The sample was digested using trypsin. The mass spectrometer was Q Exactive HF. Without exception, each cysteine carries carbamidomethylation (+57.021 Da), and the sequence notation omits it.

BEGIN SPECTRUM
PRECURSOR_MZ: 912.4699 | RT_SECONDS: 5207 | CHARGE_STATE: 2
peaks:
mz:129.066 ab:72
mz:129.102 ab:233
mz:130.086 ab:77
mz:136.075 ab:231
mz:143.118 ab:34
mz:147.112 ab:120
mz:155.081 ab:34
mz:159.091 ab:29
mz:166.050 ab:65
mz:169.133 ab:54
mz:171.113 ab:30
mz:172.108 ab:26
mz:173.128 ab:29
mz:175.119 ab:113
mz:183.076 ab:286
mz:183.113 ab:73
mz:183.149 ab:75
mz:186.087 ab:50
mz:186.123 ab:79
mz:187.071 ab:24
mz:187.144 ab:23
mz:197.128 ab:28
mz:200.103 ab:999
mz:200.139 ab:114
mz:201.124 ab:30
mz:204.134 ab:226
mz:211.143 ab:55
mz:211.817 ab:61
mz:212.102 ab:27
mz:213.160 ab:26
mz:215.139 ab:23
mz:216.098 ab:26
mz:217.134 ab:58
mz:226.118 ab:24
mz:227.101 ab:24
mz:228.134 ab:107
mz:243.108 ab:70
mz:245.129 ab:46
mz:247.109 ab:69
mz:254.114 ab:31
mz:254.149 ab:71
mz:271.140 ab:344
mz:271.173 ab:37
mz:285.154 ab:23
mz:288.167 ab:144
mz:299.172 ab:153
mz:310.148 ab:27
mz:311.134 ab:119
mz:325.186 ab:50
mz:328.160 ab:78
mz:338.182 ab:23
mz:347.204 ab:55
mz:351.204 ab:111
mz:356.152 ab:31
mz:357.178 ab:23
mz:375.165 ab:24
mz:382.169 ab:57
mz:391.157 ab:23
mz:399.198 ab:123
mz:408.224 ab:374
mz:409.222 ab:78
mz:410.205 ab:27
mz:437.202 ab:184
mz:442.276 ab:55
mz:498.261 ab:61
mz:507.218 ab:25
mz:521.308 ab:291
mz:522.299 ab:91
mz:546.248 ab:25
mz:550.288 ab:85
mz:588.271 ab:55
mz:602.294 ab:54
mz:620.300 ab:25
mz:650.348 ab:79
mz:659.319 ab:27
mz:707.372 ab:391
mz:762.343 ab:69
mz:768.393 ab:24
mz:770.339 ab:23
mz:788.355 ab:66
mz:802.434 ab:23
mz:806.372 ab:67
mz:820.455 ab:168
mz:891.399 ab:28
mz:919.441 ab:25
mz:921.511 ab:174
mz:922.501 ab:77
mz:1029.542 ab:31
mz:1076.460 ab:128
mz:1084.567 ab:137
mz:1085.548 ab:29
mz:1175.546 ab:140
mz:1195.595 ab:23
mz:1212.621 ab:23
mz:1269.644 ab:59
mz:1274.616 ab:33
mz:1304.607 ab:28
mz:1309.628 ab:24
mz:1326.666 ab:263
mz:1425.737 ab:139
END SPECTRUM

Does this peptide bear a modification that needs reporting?
No, there is none to report.

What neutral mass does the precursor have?
It comes to 1822.925 Da, via (m/z − 1.00728) × 2.

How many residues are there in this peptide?
Length: 18 residues.

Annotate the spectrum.
147.11 (y1), 204.13 (y2), 351.20 (y3), 408.22 (y4), 521.31 (y5), 650.35 (y6), 707.37 (y7), 820.46 (y8), 921.51 (y9), 1084.57 (y10), 1212.62 (y11), 1269.64 (y12), 1326.67 (y13), 1425.74 (y14), 200.10 (b2), 271.14 (b3), 399.20 (b4), 498.26 (b5), 129.10 (y1-H2O), 130.09 (y1-NH3), 186.12 (y2-H2O), 1195.60 (y11-NH3), 1309.63 (y13-NH3), 768.39 (y15-H2O^2+), 183.08 (b2-NH3), 254.11 (b3-NH3), 382.17 (b4-NH3), 172.11 (a2), 143.12 (int(LG-CO)), 171.11 (int(LG)), 186.09 (int(GQ)), 187.07 (int(GE)), 187.14 (int(TL-CO)), 197.13 (int(TL-H2O)), 200.14 (int(QV-CO)), 215.14 (int(TL)), 228.13 (int(QV)), 243.11 (int(GGQ)), 285.15 (int(QVG)), 299.17 (int(AQV)), 328.16 (int(QAQ)), 357.18 (int(GEIG)), 136.08 (imm. Y)

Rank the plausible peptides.
AQAQVGGQYTLGEIGFGK
Probability correct: 99%
Other possibilities: none

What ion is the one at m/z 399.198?
m/z 399.198, ion b4, the first 4 residues (AQAQ), charge 1+.